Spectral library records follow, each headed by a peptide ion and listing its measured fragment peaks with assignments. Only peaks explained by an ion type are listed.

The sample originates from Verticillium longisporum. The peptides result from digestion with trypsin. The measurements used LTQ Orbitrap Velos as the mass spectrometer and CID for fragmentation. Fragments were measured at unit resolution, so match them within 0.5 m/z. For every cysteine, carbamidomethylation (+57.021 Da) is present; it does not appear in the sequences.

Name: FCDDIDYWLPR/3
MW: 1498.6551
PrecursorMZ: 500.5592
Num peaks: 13
159.2 18 imm. W
272.2 26 y2
286.3 17 y4++
367.8 20 y5++
385.3 100 y3
456.4 6 b7-H2O++
465.1 52 b7++
482.2 7 y7++
571.5 97 y4
614.7 9 b9++
734.4 15 y5
766.4 54 b6
929.5 29 b7
Confidence in the match: almost certain, 99%